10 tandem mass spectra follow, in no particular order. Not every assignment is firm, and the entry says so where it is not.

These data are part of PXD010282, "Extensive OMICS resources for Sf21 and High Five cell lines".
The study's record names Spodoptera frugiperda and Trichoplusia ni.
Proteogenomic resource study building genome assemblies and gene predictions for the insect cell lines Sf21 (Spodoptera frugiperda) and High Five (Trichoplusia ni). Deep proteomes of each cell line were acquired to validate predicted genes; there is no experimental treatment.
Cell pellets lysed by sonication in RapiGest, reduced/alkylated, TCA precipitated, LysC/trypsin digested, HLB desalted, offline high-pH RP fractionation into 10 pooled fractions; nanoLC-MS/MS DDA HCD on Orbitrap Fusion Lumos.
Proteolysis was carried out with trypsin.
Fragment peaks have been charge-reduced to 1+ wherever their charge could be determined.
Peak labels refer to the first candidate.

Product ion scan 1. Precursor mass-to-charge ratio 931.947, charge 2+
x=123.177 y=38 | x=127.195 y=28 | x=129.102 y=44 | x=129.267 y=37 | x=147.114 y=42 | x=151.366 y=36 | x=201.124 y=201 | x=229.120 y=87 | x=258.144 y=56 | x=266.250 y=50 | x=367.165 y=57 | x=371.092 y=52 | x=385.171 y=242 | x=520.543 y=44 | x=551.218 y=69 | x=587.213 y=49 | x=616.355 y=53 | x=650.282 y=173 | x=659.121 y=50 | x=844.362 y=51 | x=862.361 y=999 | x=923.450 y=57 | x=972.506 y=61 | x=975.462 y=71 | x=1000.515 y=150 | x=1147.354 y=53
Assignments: y7 at 862.361, b4-H2O at 385.171, a2 at 201.124, y5 at 650.282, b9 at 1000.515, b2 at 229.120, y8 at 975.462, y4 at 551.218, y2-H2O at 258.144, y7-H2O at 844.362, internal PDVC(+57.02)D at 587.213, y1-H2O at 129.102, y1 at 147.114
Proposed sequence: DISSIENKIPDVC(+57.02)DEK via the M+1 peak
Estimated confidence: 90%

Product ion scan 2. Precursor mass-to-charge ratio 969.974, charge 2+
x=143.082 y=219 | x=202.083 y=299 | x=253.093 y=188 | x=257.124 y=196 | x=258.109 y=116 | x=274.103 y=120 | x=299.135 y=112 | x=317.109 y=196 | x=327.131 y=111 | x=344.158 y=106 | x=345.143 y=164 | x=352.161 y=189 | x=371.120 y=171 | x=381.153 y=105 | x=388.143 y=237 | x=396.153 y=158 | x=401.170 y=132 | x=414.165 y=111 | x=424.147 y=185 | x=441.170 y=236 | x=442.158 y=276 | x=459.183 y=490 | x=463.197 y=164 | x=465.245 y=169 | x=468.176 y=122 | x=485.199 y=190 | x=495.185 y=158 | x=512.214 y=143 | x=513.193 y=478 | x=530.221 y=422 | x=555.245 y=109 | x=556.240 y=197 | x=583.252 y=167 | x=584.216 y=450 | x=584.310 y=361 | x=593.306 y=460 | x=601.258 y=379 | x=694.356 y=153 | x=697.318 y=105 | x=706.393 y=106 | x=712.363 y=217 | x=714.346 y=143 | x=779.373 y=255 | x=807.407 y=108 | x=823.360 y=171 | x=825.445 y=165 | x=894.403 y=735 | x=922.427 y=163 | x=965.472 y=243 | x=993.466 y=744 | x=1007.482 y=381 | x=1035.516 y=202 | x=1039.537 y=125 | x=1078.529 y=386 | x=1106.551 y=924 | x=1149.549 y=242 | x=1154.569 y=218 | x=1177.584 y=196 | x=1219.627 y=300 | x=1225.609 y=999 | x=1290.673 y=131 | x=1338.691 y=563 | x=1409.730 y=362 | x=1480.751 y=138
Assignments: y11 at 1225.609, y12 at 1338.691, b5 at 459.183, b6-NH3 at 513.193, b6 at 530.221, b7 at 601.258, y13 at 1409.730, y5 at 584.310, internal NS at 202.083, b5-NH3 at 442.158, b5-H2O at 441.170, b2 at 143.082, y10 at 1154.569, y6 at 712.363, internal NSD at 317.109, b3 at 257.124, internal HDV at 352.161, internal HD at 253.093, internal HDVL at 465.245, b7-H2O at 583.252, y7 at 825.445, internal SDAA at 345.143, y6-H2O at 694.356, b6-H2O at 512.214, b8 at 714.346, y14 at 1480.751, internal ADDV at 401.170, y9 at 1039.537, internal SDA at 274.103, internal DAA at 258.109, b4-NH3 at 327.131, b4 at 344.158, internal QHD at 381.153, b8-NH3 at 697.318
Proposed sequence: AANSDAAIADDVIQHDVLT
Estimated confidence: 99%

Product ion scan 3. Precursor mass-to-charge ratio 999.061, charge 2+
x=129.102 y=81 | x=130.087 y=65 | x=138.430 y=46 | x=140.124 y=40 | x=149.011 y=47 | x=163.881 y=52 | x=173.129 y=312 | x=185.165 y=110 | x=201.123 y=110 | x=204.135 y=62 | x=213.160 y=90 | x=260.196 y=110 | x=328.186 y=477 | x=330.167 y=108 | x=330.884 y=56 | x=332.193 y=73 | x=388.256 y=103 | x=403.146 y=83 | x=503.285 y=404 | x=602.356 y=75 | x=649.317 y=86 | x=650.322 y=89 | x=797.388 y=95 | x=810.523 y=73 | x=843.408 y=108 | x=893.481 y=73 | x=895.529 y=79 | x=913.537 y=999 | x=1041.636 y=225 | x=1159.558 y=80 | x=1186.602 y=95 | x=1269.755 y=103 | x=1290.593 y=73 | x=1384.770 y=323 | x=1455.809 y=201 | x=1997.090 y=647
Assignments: y8 at 913.537, b3 at 328.186, y4 at 503.285, y12 at 1384.770, internal TV-CO at 173.129, y9 at 1041.636, y13 at 1455.809, y2 at 260.196, internal TV at 201.123, a2 at 185.165, b8 at 843.408, internal DLT at 330.167, y11 at 1269.755, y3 at 388.256, b2 at 213.160, internal TADD at 403.146, y1-H2O at 129.102, y8-H2O at 895.529, y5 at 602.356, y1-NH3 at 130.087
Proposed sequence: LVDLTADDLKPLTVN(+0.98)QIK
Estimated confidence: 98%

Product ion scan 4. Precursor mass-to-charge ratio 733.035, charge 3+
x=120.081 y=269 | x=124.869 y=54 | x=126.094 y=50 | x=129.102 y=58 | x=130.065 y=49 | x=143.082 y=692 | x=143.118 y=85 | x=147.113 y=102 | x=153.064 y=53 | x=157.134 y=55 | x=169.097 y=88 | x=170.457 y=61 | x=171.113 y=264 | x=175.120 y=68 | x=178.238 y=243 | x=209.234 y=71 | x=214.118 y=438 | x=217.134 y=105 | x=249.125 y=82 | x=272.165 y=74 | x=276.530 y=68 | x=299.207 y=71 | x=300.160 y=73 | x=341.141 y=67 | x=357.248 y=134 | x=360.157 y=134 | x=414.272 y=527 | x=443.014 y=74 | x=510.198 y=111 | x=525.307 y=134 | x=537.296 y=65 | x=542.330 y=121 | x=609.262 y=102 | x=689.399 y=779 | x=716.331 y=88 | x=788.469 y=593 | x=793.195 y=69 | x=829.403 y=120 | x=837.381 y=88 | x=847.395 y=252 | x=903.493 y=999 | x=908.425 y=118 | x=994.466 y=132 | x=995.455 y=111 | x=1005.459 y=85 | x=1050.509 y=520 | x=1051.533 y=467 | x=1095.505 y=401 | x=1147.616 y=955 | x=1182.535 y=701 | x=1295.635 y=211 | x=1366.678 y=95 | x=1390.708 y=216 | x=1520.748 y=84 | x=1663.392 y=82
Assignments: y8 at 903.493, y10 at 1147.616, y6 at 689.399, b2 at 143.082, y7 at 788.469, y4 at 414.272, b3 at 214.118, immonium F at 120.081, y12 at 1390.708, internal PFN(+0.98) at 360.157, y3 at 357.248, y5-NH3 at 525.307, y5 at 542.330, internal HENE at 510.198, y1 at 147.113, y1-H2O at 129.102
Proposed sequence: AAALDVHENEPFN(+0.98)VFQGPLK
Estimated confidence: 99%

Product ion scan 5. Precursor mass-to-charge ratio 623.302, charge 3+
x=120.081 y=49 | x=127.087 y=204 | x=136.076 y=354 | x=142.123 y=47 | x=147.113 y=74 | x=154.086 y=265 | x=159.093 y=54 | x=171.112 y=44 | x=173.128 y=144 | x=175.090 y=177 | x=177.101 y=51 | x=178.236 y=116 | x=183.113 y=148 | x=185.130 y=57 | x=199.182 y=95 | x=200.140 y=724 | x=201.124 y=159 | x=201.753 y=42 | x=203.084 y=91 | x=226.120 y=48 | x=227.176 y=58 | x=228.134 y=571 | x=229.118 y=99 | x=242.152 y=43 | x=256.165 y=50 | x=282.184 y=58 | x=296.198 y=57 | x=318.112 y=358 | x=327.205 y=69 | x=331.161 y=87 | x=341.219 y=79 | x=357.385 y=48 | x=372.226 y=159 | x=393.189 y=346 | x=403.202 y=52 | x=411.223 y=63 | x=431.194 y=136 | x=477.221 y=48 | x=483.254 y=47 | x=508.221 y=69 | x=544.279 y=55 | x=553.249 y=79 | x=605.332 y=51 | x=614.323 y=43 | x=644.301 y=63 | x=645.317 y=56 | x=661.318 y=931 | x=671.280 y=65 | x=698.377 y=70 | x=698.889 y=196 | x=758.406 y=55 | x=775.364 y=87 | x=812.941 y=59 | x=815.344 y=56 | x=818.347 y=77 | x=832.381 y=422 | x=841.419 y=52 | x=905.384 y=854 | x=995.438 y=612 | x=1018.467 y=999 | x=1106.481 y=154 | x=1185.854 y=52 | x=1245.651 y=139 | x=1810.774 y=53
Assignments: y6 at 661.318, y9 at 995.438, y8 at 832.381, b3 at 318.112, immonium Y at 136.076, a2 at 175.090, y10-NH3 at 1106.481, b4 at 431.194, b2 at 203.084, y7 at 775.364, y6²⁺ at 331.161, y10-H2O²⁺ at 553.249, y1 at 147.113, y8-NH3 at 815.344, b5 at 544.279, a4 at 403.202
Proposed sequence: AMDLLSIQYGNPSNSEK via the M+1 peak
Estimated confidence: 99%

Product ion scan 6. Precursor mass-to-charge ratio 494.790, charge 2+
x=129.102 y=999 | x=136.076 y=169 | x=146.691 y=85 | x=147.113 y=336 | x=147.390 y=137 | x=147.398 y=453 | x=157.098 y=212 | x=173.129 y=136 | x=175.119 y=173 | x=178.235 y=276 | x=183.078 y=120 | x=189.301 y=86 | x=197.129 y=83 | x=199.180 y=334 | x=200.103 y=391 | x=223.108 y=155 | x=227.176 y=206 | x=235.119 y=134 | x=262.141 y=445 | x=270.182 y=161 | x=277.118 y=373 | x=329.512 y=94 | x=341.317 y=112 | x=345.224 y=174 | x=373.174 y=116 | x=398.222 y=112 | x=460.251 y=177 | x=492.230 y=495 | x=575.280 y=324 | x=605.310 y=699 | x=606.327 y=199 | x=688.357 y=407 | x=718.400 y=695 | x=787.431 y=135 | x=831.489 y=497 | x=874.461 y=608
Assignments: a2 at 129.102, y5 at 605.310, y6 at 718.400, y7 at 831.489, y4 at 492.230, y2 at 262.141, y1 at 147.113, internal LL-CO at 199.180, b2 at 157.098, internal LL at 227.176, b3 at 270.182, y3-H2O at 373.174
Proposed sequence: GVLLLTEDK via the M+1 peak
Estimated confidence: 99%

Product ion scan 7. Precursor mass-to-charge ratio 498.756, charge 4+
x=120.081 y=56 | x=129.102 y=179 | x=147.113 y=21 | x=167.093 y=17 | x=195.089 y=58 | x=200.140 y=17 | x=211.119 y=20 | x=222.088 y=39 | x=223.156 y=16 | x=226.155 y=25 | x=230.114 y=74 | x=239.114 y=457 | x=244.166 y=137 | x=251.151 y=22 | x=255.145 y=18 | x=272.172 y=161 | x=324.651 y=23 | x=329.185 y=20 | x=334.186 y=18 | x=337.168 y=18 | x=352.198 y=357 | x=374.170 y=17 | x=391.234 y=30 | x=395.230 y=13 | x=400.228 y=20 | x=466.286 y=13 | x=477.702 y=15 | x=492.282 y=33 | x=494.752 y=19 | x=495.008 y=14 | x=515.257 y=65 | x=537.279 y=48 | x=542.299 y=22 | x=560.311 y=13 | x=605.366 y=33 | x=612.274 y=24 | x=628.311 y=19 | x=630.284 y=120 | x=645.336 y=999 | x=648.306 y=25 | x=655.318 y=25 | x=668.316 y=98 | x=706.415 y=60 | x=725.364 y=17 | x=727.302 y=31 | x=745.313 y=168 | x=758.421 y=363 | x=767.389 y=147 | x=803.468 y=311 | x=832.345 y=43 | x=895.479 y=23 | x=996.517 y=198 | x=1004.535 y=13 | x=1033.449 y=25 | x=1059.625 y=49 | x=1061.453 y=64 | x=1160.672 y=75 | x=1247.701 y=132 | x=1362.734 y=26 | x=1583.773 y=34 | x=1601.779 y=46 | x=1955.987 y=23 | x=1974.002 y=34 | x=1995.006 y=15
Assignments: y7 at 803.468, y1-H2O at 129.102, b6 at 745.313, y2 at 244.166, y12 at 1247.701, b5 at 630.284, y11 at 1160.672, internal TGA at 230.114, b4 at 515.257, b10 at 1061.453, y6 at 706.415, immonium F at 120.081, y10 at 1059.625, b15 at 1601.779, b7 at 832.345, b15-H2O at 1583.773, y4 at 492.282, y5 at 605.366, b6-H2O at 727.302, y3 at 391.234, y13 at 1362.734, y2-H2O at 226.155, b5-H2O at 612.274, y1 at 147.113, b3 at 400.228, internal PTLTF at 560.311, y8²⁺ at 466.286
Proposed sequence: RKDDDN(+0.98)STGAKPTLTFPK
Estimated confidence: 99%

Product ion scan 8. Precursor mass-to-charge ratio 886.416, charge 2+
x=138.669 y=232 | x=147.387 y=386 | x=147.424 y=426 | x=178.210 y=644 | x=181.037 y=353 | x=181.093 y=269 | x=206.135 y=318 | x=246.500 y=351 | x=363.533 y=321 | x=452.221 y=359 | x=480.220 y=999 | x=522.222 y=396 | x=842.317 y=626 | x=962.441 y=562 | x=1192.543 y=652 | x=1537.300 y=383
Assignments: b4 at 480.220, y10 at 1192.543, y8 at 962.441, y4 at 522.222
Proposed sequence: NVEHVTEPTEIDMEK via the M+1 peak
Estimated confidence: 90%

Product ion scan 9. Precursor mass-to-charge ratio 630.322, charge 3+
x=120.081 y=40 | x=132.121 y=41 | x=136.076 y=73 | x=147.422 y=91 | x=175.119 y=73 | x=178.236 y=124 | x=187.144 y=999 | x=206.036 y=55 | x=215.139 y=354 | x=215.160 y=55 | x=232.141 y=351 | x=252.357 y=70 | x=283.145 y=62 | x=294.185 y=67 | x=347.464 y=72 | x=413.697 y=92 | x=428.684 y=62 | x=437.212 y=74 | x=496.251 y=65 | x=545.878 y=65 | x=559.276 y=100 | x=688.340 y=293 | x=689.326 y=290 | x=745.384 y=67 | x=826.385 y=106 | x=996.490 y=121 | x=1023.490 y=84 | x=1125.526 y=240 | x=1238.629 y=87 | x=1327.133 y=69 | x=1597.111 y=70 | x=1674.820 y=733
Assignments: a2 at 187.144, y15 at 1674.820, b2 at 215.139, y2 at 232.141, y12²⁺ at 688.340, y6 at 689.326, y10 at 1125.526, y9 at 996.490, y7 at 826.385, y7²⁺ at 413.697, y11 at 1238.629, internal ADLH at 437.212, y1 at 175.119
Proposed sequence: TLADLHIEGIHDLNN(+0.98)GR
Estimated confidence: 99%

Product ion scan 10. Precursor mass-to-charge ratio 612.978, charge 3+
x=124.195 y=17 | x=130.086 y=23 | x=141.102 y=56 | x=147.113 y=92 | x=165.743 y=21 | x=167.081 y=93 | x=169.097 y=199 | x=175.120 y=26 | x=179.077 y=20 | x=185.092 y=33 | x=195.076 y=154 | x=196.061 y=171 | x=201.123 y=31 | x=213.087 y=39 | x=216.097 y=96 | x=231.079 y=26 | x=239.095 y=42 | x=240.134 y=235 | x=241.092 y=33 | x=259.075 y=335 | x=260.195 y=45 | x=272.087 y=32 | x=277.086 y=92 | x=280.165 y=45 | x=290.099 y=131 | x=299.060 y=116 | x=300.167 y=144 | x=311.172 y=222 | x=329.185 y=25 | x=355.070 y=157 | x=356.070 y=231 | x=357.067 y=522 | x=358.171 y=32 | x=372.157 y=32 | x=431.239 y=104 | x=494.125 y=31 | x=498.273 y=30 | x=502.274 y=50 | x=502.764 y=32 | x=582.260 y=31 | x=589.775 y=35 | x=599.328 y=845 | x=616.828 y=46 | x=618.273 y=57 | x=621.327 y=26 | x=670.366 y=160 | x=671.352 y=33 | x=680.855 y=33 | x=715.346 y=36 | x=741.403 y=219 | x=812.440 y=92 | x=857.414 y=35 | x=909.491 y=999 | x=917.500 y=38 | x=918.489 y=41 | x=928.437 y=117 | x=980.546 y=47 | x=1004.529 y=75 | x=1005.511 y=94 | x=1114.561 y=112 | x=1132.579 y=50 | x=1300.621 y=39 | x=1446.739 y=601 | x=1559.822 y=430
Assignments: y13 at 1446.739, y14 at 1559.822, b2-H2O at 259.075, internal ISQ-H2O at 311.172, y10-H2O at 1114.561, y1 at 147.113, b2 at 277.086, y9 at 1004.529, y10 at 1132.579, y2 at 260.195, b2-CH4SO at 213.087, y12-H2O²⁺ at 671.352, y9²⁺ at 502.764, internal TGQA at 358.171, b3-H2O at 372.157, internal ISQ at 329.185, y1-NH3 at 130.086
Proposed sequence: EM(+15.99)ISQVQSHYTGQAIK via the M+1 peak
Estimated confidence: 55%